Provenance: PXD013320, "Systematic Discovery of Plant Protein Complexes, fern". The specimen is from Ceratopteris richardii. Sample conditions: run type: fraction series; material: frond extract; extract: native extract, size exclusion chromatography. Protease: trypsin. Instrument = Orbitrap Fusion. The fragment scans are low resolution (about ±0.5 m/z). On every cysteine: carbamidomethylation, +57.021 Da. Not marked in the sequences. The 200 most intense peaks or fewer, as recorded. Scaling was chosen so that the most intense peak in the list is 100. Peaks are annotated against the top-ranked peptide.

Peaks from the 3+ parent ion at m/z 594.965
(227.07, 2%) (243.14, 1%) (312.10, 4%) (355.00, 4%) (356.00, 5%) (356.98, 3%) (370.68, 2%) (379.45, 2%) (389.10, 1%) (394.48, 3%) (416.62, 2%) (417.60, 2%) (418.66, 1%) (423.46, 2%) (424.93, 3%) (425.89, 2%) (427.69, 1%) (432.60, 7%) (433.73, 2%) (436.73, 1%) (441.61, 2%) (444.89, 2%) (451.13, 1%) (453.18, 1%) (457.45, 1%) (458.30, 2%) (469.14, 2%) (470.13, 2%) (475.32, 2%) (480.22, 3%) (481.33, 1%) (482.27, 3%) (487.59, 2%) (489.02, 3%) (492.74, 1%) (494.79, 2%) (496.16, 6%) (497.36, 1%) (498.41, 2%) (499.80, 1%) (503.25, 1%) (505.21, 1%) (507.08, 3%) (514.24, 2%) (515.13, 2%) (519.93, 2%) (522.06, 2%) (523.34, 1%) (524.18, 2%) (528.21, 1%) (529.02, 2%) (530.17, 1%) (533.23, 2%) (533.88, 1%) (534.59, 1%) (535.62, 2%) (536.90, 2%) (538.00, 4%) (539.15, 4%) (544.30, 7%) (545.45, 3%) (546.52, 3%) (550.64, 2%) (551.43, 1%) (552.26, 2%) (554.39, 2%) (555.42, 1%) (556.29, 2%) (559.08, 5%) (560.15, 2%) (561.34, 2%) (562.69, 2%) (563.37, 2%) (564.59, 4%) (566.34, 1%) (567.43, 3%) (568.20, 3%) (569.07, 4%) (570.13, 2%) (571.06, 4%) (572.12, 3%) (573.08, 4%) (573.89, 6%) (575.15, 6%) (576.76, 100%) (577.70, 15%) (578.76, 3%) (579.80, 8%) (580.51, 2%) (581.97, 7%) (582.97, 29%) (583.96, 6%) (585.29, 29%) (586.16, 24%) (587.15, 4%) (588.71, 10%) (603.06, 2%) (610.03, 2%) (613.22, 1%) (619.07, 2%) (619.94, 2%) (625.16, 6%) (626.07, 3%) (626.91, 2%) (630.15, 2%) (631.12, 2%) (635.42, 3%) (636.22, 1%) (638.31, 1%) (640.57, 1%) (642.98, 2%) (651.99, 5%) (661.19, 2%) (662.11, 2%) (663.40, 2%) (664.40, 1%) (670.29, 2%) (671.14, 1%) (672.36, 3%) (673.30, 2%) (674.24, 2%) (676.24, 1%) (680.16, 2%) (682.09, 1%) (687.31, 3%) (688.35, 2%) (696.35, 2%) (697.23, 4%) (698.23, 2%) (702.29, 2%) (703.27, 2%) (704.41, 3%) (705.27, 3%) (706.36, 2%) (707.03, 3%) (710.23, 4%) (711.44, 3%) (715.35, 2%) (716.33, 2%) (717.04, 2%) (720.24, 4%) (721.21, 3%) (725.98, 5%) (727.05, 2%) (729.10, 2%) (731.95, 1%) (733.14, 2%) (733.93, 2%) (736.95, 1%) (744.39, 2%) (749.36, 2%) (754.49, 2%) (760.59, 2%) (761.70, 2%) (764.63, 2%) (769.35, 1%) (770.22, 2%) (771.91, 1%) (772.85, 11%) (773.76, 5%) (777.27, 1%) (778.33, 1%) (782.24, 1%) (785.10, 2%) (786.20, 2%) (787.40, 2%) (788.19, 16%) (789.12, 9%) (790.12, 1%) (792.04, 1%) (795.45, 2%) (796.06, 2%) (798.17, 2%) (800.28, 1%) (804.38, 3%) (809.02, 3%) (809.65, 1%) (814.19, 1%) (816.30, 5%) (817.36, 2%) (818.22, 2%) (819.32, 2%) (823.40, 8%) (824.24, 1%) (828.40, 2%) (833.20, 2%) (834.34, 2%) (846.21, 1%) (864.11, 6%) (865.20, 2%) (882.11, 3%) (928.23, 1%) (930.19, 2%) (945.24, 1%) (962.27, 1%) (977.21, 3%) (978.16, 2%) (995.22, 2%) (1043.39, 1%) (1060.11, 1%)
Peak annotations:
312.10: y2
496.16: y4
625.16: y5
788.19: y6
772.85: y13^2
497.36: y4 isotope
626.07: y5 isotope
789.12: y6 isotope
Plausible peptides:
- HTLEEANSIYEALHR	0.99
Monoisotopic mass: 1781.8697 Da
Explained intensity: 8%
Cleavages seen: 5 of 14
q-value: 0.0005
Protein match: Enoyl reductase (ER) domain-containing protein (KP509_10G029000, A0A8T2TTW2)
Location: 387-401
Protein's organism: Ceratopteris richardii